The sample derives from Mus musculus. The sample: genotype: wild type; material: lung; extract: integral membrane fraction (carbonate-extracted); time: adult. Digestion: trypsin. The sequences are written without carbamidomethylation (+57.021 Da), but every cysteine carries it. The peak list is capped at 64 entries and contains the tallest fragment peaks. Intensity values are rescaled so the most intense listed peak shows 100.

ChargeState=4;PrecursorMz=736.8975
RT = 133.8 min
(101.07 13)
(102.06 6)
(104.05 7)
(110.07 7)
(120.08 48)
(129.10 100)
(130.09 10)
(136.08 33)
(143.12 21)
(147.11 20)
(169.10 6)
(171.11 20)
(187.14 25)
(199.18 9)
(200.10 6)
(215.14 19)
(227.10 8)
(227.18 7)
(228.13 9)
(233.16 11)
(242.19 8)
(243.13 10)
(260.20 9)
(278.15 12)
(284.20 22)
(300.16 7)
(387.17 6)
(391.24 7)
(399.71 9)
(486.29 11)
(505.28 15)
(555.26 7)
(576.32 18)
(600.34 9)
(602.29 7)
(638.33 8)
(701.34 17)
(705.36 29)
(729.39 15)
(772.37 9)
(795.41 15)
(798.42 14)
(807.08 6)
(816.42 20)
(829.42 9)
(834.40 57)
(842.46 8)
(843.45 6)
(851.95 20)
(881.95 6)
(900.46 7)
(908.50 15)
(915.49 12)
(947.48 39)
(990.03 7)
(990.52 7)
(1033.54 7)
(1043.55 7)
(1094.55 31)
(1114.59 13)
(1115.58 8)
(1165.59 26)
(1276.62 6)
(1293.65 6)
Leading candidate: GLLIEPAANSYLLAERDLYLENPEIK, 99%
Formula: C134H214N32O42 | Calculated monoisotopic mass: 2943.5593 Da | Mass error: +0.5 ppm | Matched intensity: 39% | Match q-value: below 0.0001 | Protein: Protein-glutamine gamma-glutamyltransferase 2 (Tgm2, P21981) | Location: 564-589 | Protein's organism: Mus musculus | Precursor neutral mass: 2943.561 Da | Stretches of unproven order: G1-L2, I4-E5, P6-N9, A14-Y19, P23-E24
Identified fragments: {"102.06": "immonium E", "129.10": "y1-H2O", "130.09": "y1-NH3", "136.08": "immonium Y", "143.12": "a2", "147.11": "y1", "171.11": "b2", "242.19": "y2-H2O", "260.20": "y2", "284.20": "b3", "486.29": "y4", "600.34": "y5", "729.39": "y6", "795.41": "y13²⁺", "807.08": "y21³⁺", "842.46": "y7", "843.45": "y14-NH3²⁺", "851.95": "y14²⁺", "908.50": "y15²⁺", "990.03": "y16²⁺", "1033.54": "y17²⁺", "1043.55": "b19-NH3²⁺"}